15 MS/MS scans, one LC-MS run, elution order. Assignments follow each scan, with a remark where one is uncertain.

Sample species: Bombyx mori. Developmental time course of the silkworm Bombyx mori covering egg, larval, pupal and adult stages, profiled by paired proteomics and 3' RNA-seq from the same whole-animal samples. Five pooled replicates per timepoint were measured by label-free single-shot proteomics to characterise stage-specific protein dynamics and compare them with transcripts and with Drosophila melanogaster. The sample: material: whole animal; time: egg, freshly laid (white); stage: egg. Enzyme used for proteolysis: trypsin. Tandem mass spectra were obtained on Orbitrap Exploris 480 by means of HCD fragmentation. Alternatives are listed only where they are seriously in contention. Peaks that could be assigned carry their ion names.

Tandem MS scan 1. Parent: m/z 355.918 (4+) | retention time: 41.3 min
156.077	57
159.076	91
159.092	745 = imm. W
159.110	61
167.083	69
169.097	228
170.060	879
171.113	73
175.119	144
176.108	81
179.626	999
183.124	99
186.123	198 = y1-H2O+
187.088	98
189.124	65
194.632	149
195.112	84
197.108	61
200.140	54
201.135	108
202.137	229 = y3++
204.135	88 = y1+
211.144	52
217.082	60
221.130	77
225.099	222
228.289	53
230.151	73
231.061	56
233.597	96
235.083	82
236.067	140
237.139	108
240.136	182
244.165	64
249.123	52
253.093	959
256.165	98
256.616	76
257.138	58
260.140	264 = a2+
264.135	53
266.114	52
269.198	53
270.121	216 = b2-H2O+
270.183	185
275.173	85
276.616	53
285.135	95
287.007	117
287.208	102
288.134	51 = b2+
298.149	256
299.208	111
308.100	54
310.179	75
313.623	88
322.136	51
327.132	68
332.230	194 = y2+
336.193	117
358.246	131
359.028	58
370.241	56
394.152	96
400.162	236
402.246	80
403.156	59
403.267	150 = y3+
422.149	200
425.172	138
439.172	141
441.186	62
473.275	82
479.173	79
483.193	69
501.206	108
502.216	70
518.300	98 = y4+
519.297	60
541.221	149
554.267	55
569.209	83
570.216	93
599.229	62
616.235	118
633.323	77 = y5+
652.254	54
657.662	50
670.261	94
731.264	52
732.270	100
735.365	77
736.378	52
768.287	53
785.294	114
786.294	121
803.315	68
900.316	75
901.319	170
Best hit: TWDHFTDDAKK(+57.02)
Probability correct: 0.60
Other candidates: TWDHFTDDAK(+57.02)K, probability 0.10
Positional isomers that this scan does not fully resolve.

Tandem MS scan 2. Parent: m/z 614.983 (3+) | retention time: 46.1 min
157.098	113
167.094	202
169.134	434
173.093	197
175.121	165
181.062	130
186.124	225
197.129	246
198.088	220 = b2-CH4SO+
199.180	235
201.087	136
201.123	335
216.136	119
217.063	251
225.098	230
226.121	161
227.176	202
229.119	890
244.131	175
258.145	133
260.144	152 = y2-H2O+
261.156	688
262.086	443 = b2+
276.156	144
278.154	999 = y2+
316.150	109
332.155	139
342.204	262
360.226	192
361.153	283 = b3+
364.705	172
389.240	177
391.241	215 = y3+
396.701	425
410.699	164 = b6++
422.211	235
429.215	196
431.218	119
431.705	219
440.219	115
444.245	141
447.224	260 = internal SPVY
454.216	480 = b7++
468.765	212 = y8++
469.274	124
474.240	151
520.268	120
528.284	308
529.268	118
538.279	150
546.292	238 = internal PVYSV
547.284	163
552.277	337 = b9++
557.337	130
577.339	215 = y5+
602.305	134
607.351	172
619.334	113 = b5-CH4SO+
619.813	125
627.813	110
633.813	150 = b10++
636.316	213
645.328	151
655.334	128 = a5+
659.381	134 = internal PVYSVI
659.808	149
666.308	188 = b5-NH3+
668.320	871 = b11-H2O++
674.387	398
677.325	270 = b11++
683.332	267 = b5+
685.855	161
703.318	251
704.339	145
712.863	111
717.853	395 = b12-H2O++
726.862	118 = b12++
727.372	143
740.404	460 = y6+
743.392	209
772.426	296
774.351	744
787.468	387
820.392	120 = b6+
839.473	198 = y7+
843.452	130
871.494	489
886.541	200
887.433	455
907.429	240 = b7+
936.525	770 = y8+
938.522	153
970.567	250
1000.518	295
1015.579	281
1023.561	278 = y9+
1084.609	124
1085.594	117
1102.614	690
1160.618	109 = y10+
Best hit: M(+15.99)NVK(+57.02)HHSPVYSVIMK
Probability correct: 0.45
Other candidates: M(+15.99)NVKH(+57.02)HSPVYSVIMK, probability 0.30
Positional isomers that this scan does not fully resolve.

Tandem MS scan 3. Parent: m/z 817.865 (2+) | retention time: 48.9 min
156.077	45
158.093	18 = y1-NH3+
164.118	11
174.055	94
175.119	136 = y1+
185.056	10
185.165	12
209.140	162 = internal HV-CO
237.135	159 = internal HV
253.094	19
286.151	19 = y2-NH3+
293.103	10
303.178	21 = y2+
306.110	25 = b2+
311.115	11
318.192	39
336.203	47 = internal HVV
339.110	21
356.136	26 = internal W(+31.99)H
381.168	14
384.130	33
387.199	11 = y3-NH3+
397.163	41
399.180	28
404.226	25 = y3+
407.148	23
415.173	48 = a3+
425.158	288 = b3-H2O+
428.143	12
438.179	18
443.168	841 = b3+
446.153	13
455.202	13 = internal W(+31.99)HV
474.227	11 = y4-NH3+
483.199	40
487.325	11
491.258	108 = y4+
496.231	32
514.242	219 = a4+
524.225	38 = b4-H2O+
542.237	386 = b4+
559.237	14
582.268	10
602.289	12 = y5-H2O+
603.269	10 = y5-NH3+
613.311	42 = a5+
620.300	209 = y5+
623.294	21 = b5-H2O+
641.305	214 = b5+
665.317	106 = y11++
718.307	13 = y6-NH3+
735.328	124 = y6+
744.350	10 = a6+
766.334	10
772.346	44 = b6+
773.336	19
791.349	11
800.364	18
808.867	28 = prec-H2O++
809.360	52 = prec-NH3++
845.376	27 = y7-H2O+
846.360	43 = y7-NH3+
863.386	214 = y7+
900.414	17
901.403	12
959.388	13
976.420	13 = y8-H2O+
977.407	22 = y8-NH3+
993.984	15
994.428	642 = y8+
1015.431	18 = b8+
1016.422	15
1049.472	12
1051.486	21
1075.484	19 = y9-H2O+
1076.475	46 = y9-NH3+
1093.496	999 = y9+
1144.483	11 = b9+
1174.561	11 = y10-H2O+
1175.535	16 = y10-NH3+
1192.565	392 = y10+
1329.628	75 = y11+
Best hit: SW(+31.99)HVVMQDESTQR
Probability correct: 0.90
Molecular formula: C67H103N21O25S; Cleavages seen: 11 of 12

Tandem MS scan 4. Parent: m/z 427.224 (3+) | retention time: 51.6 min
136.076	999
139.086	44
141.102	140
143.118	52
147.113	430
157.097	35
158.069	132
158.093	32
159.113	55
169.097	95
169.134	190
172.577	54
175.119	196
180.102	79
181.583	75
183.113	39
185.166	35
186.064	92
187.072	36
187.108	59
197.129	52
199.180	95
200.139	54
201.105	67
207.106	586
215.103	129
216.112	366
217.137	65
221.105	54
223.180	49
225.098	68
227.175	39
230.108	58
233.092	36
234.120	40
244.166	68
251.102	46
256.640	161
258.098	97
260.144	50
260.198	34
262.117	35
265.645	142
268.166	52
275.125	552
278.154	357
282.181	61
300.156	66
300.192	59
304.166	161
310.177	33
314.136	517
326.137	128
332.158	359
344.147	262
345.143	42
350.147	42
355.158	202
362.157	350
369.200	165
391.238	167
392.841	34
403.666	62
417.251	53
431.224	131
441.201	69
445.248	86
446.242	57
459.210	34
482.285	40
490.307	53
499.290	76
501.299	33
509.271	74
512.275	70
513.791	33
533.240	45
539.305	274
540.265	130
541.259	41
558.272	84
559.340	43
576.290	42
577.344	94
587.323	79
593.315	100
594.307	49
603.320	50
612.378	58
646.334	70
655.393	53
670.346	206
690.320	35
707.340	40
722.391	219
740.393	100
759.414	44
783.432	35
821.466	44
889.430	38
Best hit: none found

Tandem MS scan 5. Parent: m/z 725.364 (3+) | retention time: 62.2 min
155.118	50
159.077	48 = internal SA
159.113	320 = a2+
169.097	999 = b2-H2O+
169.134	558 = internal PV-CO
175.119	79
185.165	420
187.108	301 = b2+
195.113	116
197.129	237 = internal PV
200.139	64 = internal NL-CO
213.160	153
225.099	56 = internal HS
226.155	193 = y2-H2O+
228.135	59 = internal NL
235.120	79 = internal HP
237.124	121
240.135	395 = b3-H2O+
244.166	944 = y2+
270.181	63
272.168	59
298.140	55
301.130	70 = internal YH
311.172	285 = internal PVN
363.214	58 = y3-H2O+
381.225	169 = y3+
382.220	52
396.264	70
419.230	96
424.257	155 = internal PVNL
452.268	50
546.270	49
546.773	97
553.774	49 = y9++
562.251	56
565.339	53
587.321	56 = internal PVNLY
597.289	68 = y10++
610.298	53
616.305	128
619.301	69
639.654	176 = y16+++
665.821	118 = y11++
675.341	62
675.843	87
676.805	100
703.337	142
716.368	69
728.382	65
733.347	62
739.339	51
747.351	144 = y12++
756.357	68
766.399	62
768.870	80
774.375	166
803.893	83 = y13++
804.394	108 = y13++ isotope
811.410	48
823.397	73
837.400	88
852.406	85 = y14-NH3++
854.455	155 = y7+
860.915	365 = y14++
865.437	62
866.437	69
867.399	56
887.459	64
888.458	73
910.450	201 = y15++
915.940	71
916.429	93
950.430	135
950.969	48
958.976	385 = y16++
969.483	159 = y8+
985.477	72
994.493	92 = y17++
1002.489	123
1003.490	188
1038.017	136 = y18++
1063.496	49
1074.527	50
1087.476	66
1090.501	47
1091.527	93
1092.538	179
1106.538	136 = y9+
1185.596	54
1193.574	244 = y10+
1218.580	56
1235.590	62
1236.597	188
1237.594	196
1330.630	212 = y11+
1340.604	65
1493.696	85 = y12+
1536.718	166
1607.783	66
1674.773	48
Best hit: VSAPVNLYHSHDAW(+31.99)LAHPK
Probability correct: 0.90
Molecular formula: C99H144N28O28; Cleavages seen: 14 of 18; Source protein: Egg-specific protein (693022, Q17219); Species: Bombyx mori

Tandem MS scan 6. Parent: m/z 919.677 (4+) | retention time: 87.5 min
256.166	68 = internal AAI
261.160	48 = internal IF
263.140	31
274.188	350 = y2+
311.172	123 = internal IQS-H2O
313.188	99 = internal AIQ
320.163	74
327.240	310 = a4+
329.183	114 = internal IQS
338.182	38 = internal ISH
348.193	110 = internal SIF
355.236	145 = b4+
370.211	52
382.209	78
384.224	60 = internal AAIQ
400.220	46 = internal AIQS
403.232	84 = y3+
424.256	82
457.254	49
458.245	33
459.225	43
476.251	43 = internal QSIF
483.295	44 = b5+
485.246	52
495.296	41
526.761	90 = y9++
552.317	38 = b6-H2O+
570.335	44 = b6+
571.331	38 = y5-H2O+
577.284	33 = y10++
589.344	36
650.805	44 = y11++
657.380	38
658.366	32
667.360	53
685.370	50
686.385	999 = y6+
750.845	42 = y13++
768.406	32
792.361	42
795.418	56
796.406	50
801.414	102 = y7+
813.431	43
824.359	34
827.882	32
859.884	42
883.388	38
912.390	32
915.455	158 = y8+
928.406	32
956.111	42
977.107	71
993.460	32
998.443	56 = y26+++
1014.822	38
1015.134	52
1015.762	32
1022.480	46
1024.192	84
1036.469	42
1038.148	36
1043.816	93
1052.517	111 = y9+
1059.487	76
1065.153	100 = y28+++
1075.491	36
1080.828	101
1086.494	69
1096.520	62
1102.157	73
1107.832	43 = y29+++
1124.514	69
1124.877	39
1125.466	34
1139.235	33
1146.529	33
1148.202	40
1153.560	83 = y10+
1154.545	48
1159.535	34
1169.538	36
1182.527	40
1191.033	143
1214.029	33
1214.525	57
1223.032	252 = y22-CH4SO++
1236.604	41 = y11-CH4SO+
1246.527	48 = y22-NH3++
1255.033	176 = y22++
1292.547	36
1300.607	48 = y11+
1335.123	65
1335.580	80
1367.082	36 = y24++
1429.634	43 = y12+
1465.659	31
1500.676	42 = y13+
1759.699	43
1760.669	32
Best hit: VAAIQSIFISHPTGEMM(+31.99)QAMAEM(+15.99)THNDPSVEVR
Probability correct: 0.35
Other candidates: VAAIQSIFISHPTGEM(+31.99)MQAMAEM(+15.99)THNDPSVEVR, probability 0.30; VAAIQSIFISHPTGEMMQAM(+31.99)AEM(+15.99)THNDPSVEVR, probability 0.20
Positional isomers that this scan does not fully resolve.

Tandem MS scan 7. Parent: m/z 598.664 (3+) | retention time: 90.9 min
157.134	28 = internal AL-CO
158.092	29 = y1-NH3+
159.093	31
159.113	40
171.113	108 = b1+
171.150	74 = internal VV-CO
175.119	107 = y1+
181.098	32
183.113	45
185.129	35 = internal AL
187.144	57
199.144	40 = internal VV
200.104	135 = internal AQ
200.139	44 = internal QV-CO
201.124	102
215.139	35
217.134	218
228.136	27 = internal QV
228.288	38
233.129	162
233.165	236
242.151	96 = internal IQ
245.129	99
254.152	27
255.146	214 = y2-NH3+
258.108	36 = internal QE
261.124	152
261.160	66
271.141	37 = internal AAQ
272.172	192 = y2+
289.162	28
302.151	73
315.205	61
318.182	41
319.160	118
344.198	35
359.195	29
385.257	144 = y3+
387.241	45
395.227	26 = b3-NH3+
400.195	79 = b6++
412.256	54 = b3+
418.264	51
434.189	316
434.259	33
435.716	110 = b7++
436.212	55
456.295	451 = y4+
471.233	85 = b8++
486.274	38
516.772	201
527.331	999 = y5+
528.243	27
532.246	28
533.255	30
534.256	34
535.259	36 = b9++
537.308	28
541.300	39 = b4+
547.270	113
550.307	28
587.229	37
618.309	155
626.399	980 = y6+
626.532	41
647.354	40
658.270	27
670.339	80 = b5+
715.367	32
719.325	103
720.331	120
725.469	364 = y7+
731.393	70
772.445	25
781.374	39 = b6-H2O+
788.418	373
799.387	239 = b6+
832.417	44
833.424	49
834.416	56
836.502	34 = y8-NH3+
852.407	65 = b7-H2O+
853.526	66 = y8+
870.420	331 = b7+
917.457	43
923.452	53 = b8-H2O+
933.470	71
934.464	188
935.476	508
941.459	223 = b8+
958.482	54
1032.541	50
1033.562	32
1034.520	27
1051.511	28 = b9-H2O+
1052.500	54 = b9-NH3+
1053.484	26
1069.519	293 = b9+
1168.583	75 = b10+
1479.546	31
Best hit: (+42.01)-KIQEEEAAQVVAALPR
Probability correct: 0.85
Molecular formula: C78H132N22O26; Cleavages seen: 14 of 15; Source protein: Vitellogenin (A0A8R2M827); Species: Bombyx mori

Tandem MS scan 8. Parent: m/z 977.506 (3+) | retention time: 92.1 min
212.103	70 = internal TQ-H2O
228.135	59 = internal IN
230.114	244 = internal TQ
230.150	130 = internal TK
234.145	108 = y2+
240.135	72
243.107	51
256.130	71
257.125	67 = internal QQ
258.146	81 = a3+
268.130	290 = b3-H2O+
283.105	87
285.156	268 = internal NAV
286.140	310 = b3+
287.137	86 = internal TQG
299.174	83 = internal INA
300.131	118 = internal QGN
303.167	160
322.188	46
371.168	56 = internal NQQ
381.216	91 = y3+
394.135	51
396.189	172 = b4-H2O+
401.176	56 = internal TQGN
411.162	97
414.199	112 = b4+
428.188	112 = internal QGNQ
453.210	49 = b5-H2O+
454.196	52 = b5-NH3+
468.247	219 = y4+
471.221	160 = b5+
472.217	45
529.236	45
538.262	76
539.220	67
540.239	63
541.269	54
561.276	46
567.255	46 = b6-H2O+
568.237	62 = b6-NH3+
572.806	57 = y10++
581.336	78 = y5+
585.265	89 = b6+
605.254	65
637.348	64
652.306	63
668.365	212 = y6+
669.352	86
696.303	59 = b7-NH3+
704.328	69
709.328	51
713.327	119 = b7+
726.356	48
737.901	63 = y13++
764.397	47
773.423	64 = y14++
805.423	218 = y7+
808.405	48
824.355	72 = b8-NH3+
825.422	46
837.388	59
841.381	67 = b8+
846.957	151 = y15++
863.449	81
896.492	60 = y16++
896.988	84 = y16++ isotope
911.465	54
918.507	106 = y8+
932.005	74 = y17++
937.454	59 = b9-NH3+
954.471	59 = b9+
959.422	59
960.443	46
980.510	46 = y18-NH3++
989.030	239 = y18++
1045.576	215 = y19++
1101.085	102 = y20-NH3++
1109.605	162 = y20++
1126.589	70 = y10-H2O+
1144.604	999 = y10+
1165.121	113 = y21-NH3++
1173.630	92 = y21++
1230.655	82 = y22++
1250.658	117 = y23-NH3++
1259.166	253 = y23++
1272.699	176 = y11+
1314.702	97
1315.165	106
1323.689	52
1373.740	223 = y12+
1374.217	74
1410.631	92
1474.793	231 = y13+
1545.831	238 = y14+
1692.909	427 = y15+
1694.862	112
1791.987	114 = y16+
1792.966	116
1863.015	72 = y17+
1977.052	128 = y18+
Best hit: (+26.02)-SATQGNQQINAVFATTKPEIHSLSFSK
Probability correct: 0.80

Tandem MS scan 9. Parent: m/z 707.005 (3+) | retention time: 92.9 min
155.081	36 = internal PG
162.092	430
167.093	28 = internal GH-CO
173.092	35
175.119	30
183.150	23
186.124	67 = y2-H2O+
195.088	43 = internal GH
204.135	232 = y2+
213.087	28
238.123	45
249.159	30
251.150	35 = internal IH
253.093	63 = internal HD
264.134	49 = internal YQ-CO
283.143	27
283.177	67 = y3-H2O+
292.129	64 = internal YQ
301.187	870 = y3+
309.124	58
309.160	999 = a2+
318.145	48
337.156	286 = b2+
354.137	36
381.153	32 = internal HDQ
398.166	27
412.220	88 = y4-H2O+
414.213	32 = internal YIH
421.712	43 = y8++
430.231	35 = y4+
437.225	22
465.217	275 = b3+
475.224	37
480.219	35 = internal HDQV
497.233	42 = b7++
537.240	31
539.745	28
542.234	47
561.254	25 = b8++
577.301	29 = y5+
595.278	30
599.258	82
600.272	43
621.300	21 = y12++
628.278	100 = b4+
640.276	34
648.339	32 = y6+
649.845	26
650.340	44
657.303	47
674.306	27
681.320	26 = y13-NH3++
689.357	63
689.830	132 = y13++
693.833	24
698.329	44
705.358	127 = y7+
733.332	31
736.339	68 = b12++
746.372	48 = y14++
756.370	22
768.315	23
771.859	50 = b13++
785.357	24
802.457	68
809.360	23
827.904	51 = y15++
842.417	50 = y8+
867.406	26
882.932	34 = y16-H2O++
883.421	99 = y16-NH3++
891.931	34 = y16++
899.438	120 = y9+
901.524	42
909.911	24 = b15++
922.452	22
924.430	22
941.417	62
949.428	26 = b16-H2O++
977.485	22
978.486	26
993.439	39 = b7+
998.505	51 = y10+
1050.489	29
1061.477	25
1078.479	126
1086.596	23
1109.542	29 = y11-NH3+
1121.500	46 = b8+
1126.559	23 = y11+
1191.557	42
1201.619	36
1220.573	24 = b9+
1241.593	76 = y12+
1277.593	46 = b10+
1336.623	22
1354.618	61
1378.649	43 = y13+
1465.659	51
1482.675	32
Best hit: (+26.02)-FYQYIHDQVGHGAFEPGK
Probability correct: 0.75

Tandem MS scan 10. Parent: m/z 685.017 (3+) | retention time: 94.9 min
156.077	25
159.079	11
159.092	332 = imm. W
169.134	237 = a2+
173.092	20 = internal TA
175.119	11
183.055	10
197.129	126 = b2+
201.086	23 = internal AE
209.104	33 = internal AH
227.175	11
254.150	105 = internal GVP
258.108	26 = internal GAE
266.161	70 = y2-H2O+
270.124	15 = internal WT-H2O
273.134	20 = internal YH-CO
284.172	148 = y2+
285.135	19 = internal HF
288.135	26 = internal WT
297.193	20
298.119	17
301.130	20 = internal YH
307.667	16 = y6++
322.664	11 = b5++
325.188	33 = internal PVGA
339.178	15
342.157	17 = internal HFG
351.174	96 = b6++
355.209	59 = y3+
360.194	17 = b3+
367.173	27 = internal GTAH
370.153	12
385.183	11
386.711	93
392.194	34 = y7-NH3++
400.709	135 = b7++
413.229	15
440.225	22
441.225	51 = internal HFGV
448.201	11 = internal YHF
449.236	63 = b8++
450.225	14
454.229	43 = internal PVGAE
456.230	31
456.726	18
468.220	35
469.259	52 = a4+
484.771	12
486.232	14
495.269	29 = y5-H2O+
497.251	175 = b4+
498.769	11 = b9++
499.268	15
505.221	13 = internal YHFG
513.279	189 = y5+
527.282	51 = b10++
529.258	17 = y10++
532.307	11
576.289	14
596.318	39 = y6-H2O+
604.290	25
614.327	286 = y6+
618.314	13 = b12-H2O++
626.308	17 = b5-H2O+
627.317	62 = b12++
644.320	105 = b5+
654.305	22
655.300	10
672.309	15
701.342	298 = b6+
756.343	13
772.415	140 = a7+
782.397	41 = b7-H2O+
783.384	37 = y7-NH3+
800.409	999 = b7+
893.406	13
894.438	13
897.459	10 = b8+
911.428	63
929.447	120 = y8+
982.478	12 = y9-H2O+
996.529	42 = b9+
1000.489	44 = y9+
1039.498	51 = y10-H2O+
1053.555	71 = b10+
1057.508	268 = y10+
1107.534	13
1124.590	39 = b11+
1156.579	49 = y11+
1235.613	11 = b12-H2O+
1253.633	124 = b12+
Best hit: (+26.02)-VAYHFGVPVGAEWTGTAHK
Probability correct: 0.90
Cleavages seen: 15 of 18

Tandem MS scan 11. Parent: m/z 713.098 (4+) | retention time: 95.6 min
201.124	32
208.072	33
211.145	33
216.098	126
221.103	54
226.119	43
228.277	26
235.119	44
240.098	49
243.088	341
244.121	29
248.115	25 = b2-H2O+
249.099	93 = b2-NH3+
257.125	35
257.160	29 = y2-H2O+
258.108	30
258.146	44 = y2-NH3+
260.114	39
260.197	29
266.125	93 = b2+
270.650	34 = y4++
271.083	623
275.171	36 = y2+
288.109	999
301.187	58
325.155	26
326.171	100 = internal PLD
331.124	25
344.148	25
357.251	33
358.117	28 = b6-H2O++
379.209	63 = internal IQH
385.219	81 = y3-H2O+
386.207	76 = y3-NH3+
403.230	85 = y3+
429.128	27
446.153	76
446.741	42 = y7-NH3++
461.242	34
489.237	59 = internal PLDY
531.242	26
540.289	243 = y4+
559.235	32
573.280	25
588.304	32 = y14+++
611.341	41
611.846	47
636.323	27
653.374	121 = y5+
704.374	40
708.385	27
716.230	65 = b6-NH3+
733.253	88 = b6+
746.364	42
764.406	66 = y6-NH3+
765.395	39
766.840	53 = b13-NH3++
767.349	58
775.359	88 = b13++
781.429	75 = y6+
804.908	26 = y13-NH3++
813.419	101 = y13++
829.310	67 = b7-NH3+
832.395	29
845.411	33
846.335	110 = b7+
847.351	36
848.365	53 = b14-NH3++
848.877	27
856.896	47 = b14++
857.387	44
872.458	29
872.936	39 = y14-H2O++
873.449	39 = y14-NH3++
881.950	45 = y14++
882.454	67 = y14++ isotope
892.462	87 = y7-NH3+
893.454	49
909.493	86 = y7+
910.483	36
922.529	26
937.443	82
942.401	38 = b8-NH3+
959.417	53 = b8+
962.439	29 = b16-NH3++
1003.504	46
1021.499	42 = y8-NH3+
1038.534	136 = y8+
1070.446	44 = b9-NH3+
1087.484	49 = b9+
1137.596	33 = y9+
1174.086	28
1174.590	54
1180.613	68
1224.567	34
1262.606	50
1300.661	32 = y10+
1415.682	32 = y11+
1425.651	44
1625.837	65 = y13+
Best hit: QHSQDDIIQHPLDYVEQQIHQQK with a sodium ion in place of a proton (+21.982 Da) (unlocalised)
Probability correct: 0.90

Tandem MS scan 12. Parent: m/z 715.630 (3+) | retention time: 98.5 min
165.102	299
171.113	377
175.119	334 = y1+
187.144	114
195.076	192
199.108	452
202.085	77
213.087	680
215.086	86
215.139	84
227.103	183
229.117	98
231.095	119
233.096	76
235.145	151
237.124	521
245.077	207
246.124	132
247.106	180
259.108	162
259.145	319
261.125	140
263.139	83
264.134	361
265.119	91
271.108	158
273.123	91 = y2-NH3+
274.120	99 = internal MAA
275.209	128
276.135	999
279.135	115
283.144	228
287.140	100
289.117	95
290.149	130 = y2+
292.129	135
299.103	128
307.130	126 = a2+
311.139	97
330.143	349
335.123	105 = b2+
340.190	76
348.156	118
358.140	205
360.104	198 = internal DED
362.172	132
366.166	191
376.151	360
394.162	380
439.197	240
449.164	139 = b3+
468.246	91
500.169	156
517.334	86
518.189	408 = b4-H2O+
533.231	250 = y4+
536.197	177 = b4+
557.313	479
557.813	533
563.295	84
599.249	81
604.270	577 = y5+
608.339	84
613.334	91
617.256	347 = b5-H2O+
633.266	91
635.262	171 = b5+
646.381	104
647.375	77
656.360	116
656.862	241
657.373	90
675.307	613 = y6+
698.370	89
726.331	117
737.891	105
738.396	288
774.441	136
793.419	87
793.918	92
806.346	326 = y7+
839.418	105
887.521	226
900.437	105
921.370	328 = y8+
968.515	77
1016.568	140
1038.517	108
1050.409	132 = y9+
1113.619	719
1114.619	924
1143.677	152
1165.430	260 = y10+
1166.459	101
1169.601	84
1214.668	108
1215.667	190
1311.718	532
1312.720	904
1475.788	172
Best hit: (+42.01)-EYNSVMTLDEDMAANEDR
Probability correct: 0.90
Molecular formula: C86H133N23O37S2; Cleavages seen: 13 of 17

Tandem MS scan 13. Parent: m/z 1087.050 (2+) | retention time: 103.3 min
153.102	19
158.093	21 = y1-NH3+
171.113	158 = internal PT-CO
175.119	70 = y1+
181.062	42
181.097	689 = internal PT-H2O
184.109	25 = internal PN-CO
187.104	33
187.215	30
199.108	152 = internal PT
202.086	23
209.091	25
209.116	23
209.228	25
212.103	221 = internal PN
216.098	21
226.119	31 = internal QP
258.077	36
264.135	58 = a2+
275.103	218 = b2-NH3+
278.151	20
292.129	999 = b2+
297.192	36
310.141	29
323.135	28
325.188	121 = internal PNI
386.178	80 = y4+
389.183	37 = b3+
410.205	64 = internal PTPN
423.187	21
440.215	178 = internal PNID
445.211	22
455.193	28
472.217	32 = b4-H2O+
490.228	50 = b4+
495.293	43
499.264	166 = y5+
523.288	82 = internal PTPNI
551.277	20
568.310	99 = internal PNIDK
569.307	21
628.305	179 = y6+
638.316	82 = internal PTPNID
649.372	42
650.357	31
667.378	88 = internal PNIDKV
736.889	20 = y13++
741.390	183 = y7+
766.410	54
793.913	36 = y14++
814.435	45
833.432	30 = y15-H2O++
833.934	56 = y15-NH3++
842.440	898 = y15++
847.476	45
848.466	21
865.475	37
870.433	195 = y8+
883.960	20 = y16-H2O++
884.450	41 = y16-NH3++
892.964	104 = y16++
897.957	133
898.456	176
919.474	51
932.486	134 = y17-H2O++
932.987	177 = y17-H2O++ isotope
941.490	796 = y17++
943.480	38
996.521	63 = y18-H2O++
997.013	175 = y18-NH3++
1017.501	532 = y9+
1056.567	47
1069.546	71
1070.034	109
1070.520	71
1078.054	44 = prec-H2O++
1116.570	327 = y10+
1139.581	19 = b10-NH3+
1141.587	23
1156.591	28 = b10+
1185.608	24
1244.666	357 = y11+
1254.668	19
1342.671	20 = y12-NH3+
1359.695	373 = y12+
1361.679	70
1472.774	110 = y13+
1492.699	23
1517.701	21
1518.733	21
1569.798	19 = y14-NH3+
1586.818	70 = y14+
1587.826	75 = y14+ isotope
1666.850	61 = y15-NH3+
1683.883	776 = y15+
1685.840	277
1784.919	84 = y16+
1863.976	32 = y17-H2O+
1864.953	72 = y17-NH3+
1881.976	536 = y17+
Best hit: YQPTPNIDKVFEIEID(-18.01)GGR
Probability correct: 0.85
Molecular formula: C98H149N25O31; Cleavages seen: 15 of 18

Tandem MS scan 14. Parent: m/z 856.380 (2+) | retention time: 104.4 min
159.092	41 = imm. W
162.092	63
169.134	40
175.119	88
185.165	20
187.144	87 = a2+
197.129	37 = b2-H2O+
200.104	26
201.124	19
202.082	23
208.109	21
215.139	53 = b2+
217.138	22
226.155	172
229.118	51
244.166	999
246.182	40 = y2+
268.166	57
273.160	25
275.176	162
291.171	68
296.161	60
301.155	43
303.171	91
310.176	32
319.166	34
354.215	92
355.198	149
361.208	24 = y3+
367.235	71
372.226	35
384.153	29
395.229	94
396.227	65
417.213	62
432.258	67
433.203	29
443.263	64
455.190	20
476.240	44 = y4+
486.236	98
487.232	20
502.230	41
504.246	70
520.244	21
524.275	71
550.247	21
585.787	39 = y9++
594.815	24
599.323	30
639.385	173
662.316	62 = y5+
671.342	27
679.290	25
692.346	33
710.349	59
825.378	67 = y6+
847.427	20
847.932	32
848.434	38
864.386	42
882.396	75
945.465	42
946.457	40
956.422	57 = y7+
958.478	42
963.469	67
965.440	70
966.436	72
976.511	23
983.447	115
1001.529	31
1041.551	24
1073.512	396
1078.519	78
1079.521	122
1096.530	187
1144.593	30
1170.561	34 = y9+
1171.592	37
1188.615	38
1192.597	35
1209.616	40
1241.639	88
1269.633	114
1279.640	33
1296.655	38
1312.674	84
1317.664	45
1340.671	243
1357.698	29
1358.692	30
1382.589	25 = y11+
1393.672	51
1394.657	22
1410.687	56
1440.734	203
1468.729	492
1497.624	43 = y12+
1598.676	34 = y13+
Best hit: ITDDD(-18.01)LTMYWDDVK
Probability correct: 0.15
Other candidates: ITDD(-18.01)DLTMYWDDVK, probability 0.15; ITD(-18.01)DDLTMYWDDVK, probability 0.05
Positional isomers that this scan does not fully resolve.

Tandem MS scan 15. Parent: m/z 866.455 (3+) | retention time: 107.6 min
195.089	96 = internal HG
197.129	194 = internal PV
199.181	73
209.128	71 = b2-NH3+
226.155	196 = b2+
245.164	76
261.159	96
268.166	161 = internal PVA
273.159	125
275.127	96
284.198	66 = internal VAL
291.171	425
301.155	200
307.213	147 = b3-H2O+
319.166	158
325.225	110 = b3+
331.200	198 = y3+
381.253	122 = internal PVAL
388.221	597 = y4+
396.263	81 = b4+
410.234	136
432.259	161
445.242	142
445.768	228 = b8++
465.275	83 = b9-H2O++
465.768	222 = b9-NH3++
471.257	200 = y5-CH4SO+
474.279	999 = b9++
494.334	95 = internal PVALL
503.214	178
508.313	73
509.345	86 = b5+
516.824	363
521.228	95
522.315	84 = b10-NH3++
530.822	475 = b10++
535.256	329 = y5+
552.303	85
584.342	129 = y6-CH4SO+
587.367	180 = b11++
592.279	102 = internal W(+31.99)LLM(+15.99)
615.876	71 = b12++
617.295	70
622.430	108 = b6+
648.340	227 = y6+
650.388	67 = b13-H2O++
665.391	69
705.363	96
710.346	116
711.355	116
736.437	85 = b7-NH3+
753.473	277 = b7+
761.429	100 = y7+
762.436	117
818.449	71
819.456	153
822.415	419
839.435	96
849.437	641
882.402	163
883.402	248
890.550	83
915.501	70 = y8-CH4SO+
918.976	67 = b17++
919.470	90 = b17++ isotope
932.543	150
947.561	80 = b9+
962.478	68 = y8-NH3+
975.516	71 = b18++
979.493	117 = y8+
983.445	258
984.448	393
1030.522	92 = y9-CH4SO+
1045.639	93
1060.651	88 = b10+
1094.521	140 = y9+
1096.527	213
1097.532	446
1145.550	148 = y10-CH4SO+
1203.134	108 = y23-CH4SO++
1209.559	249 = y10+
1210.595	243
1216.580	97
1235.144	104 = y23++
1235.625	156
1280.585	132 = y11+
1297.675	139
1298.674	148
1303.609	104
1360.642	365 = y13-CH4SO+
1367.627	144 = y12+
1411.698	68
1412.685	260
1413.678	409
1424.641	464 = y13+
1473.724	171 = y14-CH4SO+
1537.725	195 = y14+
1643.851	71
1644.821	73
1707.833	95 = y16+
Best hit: KPVALLMHGLLGSADDW(+31.99)LLM(+15.99)GPSK
Probability correct: 0.90
Molecular formula: C116H189N29O34S2; Cleavages seen: 21 of 23; Source protein: Egg-specific protein (693022, Q17219); Species: Bombyx mori